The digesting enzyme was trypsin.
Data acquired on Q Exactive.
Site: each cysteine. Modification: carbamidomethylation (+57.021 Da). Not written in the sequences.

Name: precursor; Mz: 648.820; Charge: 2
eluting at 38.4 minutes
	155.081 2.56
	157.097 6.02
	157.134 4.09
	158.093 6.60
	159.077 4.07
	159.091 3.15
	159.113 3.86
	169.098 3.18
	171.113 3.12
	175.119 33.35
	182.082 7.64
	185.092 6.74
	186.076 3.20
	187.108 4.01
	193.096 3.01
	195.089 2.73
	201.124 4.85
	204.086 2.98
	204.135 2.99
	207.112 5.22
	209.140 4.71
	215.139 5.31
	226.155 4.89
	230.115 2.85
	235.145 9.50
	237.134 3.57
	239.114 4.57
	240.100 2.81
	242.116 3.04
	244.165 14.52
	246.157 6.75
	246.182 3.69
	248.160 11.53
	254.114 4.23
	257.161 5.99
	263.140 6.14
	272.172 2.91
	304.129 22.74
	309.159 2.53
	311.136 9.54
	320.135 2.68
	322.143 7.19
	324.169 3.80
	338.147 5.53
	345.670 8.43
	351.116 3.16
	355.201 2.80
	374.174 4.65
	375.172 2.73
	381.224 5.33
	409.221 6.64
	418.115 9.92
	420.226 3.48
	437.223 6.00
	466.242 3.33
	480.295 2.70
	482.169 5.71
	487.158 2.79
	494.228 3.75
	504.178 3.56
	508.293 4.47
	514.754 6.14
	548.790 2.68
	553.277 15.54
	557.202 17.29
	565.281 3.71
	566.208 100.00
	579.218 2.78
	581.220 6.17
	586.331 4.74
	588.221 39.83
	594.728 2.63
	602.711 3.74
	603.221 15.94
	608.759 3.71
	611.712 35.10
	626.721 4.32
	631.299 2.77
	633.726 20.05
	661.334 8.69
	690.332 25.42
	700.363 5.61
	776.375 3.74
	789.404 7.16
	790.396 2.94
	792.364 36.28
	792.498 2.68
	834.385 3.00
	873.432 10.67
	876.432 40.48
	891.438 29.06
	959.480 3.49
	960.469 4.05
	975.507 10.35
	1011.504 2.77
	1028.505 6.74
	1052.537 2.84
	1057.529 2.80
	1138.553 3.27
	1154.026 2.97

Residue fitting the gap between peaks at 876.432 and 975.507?
gap=99.075; residue=valine (V); residue mass=99.068

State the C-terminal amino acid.
Arginine [R].

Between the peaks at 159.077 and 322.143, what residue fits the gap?
gap=163.066; residue=tyrosine (Y); residue mass=163.063

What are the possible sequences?
#1 GTYVSVHSSGFR, probability 0.99

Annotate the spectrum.
  175.119 y_1
  466.242 y_4
  553.277 y_5
  690.332 y_6
  345.670 y_6++
  789.404 y_7
  876.432 y_8
  975.507 y_9
  1138.553 y_10
  159.077 b_2
  322.143 b_3
  158.093 y_1-NH3
  304.129 b_3-H2O
  324.169 int. SVH

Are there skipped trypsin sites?
The peptide contains none.

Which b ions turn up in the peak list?
b2 and b3.

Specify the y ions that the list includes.
y1, y4, y5, y6, y7, y8, y9 and y10.